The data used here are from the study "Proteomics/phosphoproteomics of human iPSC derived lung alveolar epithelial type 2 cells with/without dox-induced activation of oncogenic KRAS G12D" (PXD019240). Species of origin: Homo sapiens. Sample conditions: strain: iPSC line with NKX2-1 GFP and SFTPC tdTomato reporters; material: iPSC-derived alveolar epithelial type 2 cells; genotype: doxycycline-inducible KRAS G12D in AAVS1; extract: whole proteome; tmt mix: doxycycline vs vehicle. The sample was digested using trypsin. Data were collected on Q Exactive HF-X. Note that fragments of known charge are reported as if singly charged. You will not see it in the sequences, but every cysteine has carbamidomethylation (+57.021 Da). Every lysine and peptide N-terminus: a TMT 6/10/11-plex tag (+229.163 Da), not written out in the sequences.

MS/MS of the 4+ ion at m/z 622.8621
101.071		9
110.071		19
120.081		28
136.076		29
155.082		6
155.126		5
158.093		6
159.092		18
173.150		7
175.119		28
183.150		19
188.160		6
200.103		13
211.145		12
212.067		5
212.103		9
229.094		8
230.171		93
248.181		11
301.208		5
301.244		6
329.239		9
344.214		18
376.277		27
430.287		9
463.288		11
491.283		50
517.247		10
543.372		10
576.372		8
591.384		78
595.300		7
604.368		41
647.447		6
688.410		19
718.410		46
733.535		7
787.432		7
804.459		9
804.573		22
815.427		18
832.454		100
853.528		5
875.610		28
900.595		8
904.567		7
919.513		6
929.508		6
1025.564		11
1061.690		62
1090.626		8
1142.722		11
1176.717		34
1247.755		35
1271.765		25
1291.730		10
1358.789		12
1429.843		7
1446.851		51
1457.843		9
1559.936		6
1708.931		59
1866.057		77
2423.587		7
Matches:
1. NFINNPLAQADWAAKK | high
Calculated monoisotopic mass: 2487.4207 Da | Mass error: -0.5 ppm | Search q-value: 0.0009 | Source protein: Myosin-9 (MYH9, P35579) | Protein positions: 15-30 | Protein's organism: Homo sapiens
Matched peaks: 101.071 [imm(Q)]; 120.081 [imm(F)]; 159.092 [imm(W)]; 183.150 [internal PL-CO]; 200.103 [internal AQ]; 211.145 [internal PL]; 212.103 [internal NP]; 229.094 [internal NN]; 230.171 [whole tag]; 344.214 [b1]; 376.277 [y1]; 463.288 [a2]; 491.283 [b2]; 576.372 [a3]; 604.368 [b3]; 688.410 [y8++]; 718.410 [b4]; 733.535 [y2]; 804.459 [a5]; 804.573 [y3]; 815.427 [b5-NH3]; 832.454 [b5]; 875.610 [y4]; 929.508 [b6]; 1025.564 [b7-NH3]; 1061.690 [y5]; 1176.717 [y6]; 1247.755 [y7]; 1358.789 [y8-NH3]; 1446.851 [y9]; 1559.936 [y10]